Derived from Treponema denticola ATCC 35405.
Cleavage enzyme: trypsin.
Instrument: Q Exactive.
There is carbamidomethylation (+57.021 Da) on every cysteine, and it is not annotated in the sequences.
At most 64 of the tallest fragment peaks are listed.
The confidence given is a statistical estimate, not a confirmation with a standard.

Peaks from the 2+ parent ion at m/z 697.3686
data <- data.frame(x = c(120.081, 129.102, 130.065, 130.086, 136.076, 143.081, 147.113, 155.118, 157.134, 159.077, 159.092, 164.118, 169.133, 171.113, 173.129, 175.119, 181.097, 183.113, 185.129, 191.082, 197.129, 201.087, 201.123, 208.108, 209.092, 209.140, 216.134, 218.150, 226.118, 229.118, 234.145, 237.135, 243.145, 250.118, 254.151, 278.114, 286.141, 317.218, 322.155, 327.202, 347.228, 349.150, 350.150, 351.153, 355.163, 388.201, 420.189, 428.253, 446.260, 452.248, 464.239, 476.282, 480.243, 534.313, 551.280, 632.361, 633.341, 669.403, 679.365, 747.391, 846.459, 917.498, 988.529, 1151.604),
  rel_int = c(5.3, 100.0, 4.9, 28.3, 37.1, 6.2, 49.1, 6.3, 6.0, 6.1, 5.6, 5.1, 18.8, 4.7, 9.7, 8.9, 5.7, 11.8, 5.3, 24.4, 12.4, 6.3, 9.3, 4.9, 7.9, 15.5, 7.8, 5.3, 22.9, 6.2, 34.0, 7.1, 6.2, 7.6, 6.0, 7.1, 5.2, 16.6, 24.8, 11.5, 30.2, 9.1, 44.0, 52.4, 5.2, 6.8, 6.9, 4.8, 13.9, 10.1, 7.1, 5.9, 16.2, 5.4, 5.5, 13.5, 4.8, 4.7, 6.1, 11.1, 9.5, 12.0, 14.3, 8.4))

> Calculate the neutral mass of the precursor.
Neutral mass: 1392.723 Da; formula: (m/z − 1.00728) × 2.

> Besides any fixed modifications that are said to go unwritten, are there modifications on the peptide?
No, none.

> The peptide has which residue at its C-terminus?
Lysine, written K.

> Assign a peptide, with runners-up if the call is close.
- KNYAAVDSVEGIK, high

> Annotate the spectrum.
129.102: y1-H2O, 130.086: y1-NH3, 136.076: Y immonium, 147.113: y1, 226.118: b2-NH3, 243.145: b2, 286.141: internal AVD, 317.218: y3, 349.150: internal NYA, 388.201: b3-H2O, 420.189: internal NYAA, 428.253: y4-H2O, 446.260: y4, 632.361: y6, 747.391: y7, 846.459: y8, 917.498: y9, 988.529: y10, 1151.604: y11

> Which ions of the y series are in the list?
y1, y3, y4, y6, y7, y8, y9, y10 and y11.